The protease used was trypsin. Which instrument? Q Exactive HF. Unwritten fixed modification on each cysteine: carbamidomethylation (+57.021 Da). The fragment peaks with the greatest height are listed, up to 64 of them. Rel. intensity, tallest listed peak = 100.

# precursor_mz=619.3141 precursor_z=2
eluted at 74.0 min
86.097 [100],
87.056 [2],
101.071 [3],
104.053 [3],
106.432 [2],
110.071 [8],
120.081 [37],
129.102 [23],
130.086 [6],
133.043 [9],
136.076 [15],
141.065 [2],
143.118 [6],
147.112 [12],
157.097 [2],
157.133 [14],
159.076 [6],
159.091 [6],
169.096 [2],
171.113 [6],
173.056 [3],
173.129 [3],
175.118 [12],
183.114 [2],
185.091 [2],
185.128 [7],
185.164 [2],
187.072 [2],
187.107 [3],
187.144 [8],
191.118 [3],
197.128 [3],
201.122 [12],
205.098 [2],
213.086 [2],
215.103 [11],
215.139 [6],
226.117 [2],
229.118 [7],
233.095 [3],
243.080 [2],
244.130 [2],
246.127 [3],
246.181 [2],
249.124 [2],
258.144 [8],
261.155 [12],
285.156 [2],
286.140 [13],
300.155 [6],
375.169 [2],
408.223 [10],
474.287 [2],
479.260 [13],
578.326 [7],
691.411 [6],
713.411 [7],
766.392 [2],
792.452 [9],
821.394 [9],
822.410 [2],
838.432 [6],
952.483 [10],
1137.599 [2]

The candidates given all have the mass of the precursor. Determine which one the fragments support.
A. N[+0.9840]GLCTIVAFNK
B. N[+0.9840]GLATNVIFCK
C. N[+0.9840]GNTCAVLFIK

Choice A (N[+0.9840]GLCTIVAFNK). b and y ion matches: 10 for A, 4 for B and 2 for C.

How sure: 98%
Ion assignments: 86.10 Imm-L/I, 87.06 Imm-N, 120.08 Imm-F, 129.10 y1-H2O, 130.09 y1-NH3, 133.04 Imm-C(cam), 143.12 internal GL-CO, 147.11 y1, 171.11 internal GL, 173.06 b2, 187.14 internal TI-CO, 197.13 internal TI-H2O, 215.14 internal TI, 244.13 y2-NH3, 258.14 a3, 261.16 y2, 286.14 b3, 375.17 internal LCT, 408.22 y3, 479.26 y4, 578.33 y5, 691.41 y6, 792.45 y7, 952.48 y8